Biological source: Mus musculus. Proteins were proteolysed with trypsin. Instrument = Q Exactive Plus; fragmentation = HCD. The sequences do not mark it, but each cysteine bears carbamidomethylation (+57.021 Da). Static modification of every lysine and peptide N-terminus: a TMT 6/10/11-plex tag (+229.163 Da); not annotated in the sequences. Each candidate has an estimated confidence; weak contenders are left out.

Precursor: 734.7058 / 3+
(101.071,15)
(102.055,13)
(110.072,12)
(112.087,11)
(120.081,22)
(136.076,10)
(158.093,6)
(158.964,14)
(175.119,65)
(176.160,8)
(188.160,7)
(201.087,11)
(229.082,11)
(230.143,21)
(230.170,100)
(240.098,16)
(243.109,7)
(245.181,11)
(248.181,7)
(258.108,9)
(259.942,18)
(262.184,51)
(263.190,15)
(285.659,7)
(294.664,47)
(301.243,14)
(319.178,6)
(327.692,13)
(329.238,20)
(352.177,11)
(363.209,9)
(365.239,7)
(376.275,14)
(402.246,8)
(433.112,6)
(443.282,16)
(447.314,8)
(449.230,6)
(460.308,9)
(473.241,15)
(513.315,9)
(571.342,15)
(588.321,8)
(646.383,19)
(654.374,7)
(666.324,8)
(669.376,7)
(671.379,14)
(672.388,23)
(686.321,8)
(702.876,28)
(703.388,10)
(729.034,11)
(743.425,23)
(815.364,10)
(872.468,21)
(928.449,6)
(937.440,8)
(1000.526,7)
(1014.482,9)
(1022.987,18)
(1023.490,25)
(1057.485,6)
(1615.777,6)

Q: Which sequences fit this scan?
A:
#1 VNQTAEQQELEDEQRR (confidence 90%)

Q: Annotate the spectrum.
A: 230.170: tag ion; 175.119: y1+; 294.664: y4++; 743.425: b5+; 672.388: b4+; 230.143: y3++; 872.468: b6+; 329.238: b1+; 443.282: b2+; 101.071: Q immonium; 473.241: y7++; 571.342: b3+; 301.243: a1+; 102.055: E immonium; 729.034: p-NH3+++; 352.177: y5++; 112.087: R-NH3 immonium; 815.364: y6-NH3+; 588.321: y4+; 937.440: y15++; 686.321: y5-NH3+; 285.659: y4-H2O++; 1000.526: b7+; 654.374: b4-H2O+; 1057.485: y8-NH3+; 928.449: y7-NH3+; 158.093: y1-NH3+

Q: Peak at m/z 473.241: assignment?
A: m/z 473.241 is assigned as y7++, that is, the last 7 residues (LEDEQRR), charge 2+.

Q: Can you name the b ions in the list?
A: b1, b2, b3, b4, b5, b6 and b7.

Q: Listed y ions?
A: y1, y3, y4, y5, y7 and y15.

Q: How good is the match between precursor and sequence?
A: That is an error of +3.6 ppm, since the calculated m/z is 734.7031.